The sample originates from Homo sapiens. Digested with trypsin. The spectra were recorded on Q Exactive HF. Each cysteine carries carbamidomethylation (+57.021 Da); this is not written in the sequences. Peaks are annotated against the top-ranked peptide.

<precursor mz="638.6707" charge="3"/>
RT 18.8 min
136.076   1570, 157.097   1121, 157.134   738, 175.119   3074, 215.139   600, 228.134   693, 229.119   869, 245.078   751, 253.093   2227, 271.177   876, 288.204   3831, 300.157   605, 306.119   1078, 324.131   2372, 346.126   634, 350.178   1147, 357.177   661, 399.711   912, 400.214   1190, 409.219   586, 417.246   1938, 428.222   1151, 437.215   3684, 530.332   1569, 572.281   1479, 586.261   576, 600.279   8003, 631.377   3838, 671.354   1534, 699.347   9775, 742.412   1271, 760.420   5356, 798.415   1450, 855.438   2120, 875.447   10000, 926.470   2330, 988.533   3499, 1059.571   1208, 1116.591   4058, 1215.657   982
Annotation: y1 +R 175.12, y2 +L 288.20, y3 +E 417.25, y4 +L 530.33, y5 +T 631.38, y6 +E 760.42, y7 +D 875.45, y8 +L 988.53, y9 +A 1059.57, y10 +G 1116.59, y11 +V 1215.66, b2 +HD 253.09, b3 +A 324.13, b4 +L 437.22, b5 +Y 600.28, b6 +V 699.35, b6(2+) 350.18, b7 +V 798.42, b7(2+) 399.71, b8 +G 855.44, b8(2+) 428.22, b9 +A 926.47, y2-17 271.18, y6-18 742.41, b3-18 306.12, a4 409.22, a5 572.28, a6 671.35, internal VG 157.10, internal TL 215.14, internal VGA 228.13, internal LD 229.12, internal DE 245.08, internal DAL 300.16, internal DET 346.13, internal GALD 357.18, imm. Y 136.08
Hits:
#1 HDALYVVGALDETLELR: high
Modifications: none | Calculated monoisotopic mass: 1912.9894 Da | Precursor mass error: +0.4 ppm | Explained intensity: 97% | Bonds covered: 15 of 16 | From protein: Disco-interacting protein 2 homolog B (DIP2B, Q9P265) | Location: 1454-1470 | Measured neutral mass: 1912.990 Da